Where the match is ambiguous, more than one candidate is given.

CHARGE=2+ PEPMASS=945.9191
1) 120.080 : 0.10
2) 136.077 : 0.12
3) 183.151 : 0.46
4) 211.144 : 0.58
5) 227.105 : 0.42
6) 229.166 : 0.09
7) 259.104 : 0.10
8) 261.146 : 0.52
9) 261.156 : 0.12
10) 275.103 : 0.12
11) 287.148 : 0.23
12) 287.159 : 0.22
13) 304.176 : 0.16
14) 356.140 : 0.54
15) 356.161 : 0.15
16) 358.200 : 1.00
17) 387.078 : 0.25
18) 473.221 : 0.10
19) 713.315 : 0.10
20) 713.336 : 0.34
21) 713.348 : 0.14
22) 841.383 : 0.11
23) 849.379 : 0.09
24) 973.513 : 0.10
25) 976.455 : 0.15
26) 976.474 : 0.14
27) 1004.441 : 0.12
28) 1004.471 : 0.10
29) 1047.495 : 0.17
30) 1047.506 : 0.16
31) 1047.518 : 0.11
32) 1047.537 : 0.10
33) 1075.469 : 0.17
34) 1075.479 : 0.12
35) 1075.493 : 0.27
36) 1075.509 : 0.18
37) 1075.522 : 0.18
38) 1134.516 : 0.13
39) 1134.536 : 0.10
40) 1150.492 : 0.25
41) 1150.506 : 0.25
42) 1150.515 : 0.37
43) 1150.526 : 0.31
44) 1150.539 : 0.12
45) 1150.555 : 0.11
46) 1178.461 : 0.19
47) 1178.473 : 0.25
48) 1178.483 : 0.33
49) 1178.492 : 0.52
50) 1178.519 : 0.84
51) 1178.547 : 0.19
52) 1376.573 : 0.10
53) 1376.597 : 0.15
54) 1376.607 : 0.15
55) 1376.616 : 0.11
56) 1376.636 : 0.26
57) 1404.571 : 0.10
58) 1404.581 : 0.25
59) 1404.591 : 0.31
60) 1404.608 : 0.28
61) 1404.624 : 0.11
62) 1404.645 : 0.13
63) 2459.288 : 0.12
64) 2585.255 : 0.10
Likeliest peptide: FRWYTSYACPEEPLE
Confidence: 99%
Other contenders: none
Modified residues: none
Theoretical neutral mass: 1889.8294 Da
Protein: Cation-independent mannose-6-phosphate receptor (IGF2R, P11717)
Location: 752-766
Species: Homo sapiens
Precursor neutral mass: 1889.824 Da
Order not fixed by the main ion series: F1-R2, W3-S6, P10-E11, L14-E15
Peak annotations: y2 (261.146), y3 (358.200), y6 (713.336), b2 (304.176), b6 (841.383), b7 (1004.471), b8 (1075.493), b9 (1178.519), b11 (1404.608), b2-NH3 (287.148), b3-NH3 (473.221), a7 (976.474), a8 (1047.506), a9 (1150.515), a11 (1376.616), imm F (120.080), imm Y (136.077)

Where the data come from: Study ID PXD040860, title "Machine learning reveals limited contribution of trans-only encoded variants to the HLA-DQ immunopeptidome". The sample originates from Homo sapiens. Experimental condition: run type: fraction series; strain: IHW09084; material: HLA-homozygous B lymphoblastoid cells; medium: RPMI with 15% fetal bovine serum and sodium pyruvate; extract: HLA-DQ-bound peptides (SPVL3 antibody affinity eluate); fraction: RP-HPLC fraction 24. Proteolytic digestion was not part of the sample preparation. The instrument used was TripleTOF 5600.